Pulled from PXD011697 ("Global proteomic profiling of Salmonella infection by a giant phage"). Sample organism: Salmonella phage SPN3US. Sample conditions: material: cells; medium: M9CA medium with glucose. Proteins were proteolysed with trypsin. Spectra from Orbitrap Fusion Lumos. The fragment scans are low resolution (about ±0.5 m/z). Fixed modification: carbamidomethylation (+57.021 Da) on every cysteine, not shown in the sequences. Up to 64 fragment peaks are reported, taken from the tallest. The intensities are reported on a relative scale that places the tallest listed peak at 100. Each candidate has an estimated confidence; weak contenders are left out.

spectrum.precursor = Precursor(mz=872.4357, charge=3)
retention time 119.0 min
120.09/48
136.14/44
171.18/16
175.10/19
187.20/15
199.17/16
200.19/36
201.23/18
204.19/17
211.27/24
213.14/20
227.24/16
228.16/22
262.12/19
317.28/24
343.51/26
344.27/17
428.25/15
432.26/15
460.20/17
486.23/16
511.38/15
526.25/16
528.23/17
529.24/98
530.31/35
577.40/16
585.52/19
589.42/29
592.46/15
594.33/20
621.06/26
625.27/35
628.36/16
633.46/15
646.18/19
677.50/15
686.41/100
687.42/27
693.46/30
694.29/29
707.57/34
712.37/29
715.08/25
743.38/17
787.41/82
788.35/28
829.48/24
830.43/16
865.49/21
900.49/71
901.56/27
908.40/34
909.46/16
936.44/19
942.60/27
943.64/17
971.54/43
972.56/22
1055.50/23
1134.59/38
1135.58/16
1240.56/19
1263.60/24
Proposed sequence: NIM(ox)EAHGLTNANFMIINSVPDLGK (prob. 0.45); alternatively NIMEAHGLTNANFM(ox)IINSVPDLGK (prob. 0.45)
Same sequence; the site is what is uncertain.
Protein's organism: Salmonella phage | Neutral mass: 2614.285 Da
Fragment matches (first sequence): {"Imm-F": 120.09, "a2": 200.19, "y2": 204.19, "b2": 228.16, "y3": 317.28, "y4": 432.26, "b4-H2O": 486.23, "y5": 529.24, "y5 isotope": 530.31, "y6": 628.36, "b6": 712.37, "y8": 829.48, "y8 isotope": 830.43, "b8-NH3": 865.49, "y9": 942.60, "y9 isotope": 943.64, "y10": 1055.50}